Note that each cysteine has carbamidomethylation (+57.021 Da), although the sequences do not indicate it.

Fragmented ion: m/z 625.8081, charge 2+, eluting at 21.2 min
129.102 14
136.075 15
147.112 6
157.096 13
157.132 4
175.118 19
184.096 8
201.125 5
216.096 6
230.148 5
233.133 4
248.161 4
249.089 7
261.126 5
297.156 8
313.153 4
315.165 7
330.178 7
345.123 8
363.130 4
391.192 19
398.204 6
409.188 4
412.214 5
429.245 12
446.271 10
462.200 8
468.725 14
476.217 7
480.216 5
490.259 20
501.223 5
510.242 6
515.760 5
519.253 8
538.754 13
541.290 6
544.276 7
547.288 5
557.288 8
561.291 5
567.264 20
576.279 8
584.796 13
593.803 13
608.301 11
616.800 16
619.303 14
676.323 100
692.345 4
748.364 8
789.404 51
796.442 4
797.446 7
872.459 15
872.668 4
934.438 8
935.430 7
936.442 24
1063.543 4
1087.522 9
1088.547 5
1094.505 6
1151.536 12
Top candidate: VGGTM[Oxidation]LGEVSER
Conf.: high, 99%
Next best: none
Molecular formula: C50H87N15O20S
Precursor error: +3.5 ppm
Share of listed intensity explained: 63%
Bonds covered: 10 of 11
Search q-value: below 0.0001
Protein match: Nuclear pore complex protein 15 (npp-15, P34343)
Location: 578-589
Taxon: Caenorhabditis elegans
Precursor neutral mass: 1249.602 Da
Order not fixed by the main ion series: S10-E11
Annotated peaks: 129.102 a2; 157.096 b2; 175.118 y1; 216.096 int GGT; 233.133 int M[Oxidation]L-CO; 249.089 int TM[Oxidation]; 261.126 int M[Oxidation]L; 297.156 b4-H2O; 315.165 b4; 363.130 int GGTM[Oxidation]; 391.192 y3; 398.204 b5-CH4SO; 462.200 b5; 468.725 y8++; 490.259 y4; 510.242 y9-H2O++; 519.253 y9++; 538.754 y10-H2O++; 567.264 y11-H2O++; 593.803 prec-CH4SO++; 616.800 prec-H2O++; 619.303 y5; 676.323 y6; 789.404 y7; 936.442 y8; 1094.505 y10; 1151.536 y11

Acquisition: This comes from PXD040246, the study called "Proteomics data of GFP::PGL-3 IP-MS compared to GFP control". The biological source of the sample is Caenorhabditis elegans. Immunoprecipitation-mass spectrometry was used to identify protein components of PGL granules in heat-stressed Caenorhabditis elegans embryos. GFP::PGL-3 was pulled down with GFP-Trap beads from extracts of embryos grown at 26 °C and compared with a GFP-only control pull-down. The sample: material: embryos; treatment: heat stress (26 °C); extract: GFP-Trap immunoprecipitation. Protein digestion was performed with trypsin. The measurements used Orbitrap Exploris 480 as the mass spectrometer and HCD for fragmentation.